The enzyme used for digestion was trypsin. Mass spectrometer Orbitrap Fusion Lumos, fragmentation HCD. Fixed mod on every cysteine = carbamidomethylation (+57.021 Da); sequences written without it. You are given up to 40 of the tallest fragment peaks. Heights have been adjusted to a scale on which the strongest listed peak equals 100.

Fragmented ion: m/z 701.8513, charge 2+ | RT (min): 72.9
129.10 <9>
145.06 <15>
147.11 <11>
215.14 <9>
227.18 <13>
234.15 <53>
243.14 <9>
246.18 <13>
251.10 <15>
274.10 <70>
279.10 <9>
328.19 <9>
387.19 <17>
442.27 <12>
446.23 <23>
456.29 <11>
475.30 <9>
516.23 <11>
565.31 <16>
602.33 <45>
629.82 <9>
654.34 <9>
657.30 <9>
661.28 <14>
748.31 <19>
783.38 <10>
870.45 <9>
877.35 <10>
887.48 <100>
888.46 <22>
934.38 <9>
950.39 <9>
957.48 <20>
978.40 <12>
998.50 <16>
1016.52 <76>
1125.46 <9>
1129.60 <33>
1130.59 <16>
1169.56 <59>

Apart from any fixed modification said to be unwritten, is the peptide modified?
No reportable modification.

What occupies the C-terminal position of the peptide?
K = lysine.

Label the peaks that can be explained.
- y(1), 147.11
- y(2), 234.15
- y(4), 446.23
- y(5), 602.33
- y(7), 887.48
- y(8), 1016.52
- y(9), 1129.60
- y(9)++, 565.31
- y(10)++, 629.82
- b(2), 145.06
- b(3), 274.10
- b(4), 387.19
- b(5), 516.23
- b(8), 957.48
- b(10), 1169.56
- y(1)-H2O, 129.10
- y(7)-NH3, 870.45
- y(8)-H2O, 998.50
- internal EL-CO, 215.14
- internal EL, 243.14

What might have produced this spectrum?
SGELEWVRPDSK
Probability: 0.99

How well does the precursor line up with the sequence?
A theoretical m/z of 701.8517 puts the error at -0.6 ppm.